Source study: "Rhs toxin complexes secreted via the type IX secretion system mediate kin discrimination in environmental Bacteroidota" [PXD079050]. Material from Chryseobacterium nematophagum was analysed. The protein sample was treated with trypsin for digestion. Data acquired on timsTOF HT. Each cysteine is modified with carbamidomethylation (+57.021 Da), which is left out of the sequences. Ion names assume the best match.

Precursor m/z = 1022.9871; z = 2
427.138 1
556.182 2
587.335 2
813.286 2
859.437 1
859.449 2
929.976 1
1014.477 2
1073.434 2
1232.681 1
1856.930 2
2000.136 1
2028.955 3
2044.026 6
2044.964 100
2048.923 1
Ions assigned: 427.138 [b3] | 556.182 [b4] | 587.335 [y5] | 813.286 [b7] | 859.449 [y8] | 1014.477 [precursor-NH3²⁺] | 1073.434 [b9] | 1232.681 [y11] | 2044.964 [precursor]
Call: CHEEGAEFILSNAPIAMR, strong
Elemental formula: C87H137N25O28S2
Explained intensity: 88%
Backbone bonds with an ion: 6 of 17
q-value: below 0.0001
Organism: Chryseobacterium nematophagum
Neutral mass: 2043.960 Da
Residues the ladder does not order: C1-E3, G5-E7, F8-I9, S11-A13, P14-R18